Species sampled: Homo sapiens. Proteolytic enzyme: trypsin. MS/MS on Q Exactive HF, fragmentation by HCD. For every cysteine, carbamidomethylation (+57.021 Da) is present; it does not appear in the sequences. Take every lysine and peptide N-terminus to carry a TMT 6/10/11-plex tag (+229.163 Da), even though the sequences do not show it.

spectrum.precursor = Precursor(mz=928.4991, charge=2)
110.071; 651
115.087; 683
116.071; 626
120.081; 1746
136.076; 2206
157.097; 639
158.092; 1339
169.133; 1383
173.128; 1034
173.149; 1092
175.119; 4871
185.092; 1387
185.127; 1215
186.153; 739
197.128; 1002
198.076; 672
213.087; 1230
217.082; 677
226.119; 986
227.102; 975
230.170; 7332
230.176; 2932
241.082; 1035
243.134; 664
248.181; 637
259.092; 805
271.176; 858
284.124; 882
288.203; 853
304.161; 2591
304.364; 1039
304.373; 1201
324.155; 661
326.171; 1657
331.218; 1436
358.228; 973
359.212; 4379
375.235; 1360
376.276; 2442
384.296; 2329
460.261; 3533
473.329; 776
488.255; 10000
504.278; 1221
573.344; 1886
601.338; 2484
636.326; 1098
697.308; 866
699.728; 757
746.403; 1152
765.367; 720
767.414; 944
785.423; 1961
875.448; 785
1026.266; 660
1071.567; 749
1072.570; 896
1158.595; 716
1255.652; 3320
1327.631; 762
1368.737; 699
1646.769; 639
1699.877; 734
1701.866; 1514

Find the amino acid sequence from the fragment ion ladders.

The precursor appears at m/z 928.4991 with charge 2+; its neutral mass is 1854.984 Da.

For the y series, read from the C-terminus and start from water plus a proton (19.018):
y1 175.119: +156.101 = R
y2 288.203: +113.084 = L/I
y3 375.235: +87.032 = S
y4 504.278: +129.043 = E
y6 746.403: +242.125 = a mass that would fit E + L/I
y7 875.448: +129.045 = E
y9 1071.567: +196.119 = a mass that would fit P + V
y10 1158.595: +87.028 = S
y11 1255.652: +97.057 = P
y12 1368.737: +113.085 = L/I
End of the y ladder to MH+: 487.25 = maybe E + E, after taking off the terminal +229.16

b ladder, read from the N-terminal end, beginning with a proton (1.007):
b1 359.212: +358.205 = E with the terminal +229.16
b2 488.255: +129.043 = E
b3 601.338: +113.083 = L/I
b5 785.423: +184.085 = a mass that would fit P + S

What the steps support is EELPS(196.119 Da)E(242.125 Da)ESLR; they leave the rest open. Any L could be I.

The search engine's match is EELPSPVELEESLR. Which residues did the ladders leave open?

196.119: PV, 196.121 by calculation
242.125: LE, 242.127 by calculation
The whole peptide comes to 1854.978 Da, against 1854.984 measured.

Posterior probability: 99%
Ion assignments: b2 (488.255), whole tag (230.170), y1 (175.119), b1 (359.212), a2 (460.261), y11 (1255.652), b3 (601.338), b5 (785.423), a3 (573.344), int(PVE) (326.171), a1 (331.218), int(PS) (185.092), int(PV-CO) (169.133), y3 (375.235), y1-NH3 (158.092), y4 (504.278), y6 (746.403), int(EE-H2O) (241.082), int(PV) (197.128), b5-H2O (767.414), y9 13C (1072.570), y2-NH3 (271.176), y2 (288.203), int(EE) (259.092), y7 (875.448), y9 (1071.567), y10 (1158.595), y12 (1368.737), int(ES) (217.082), int(EL) (243.134), int(PS-CO) (157.097)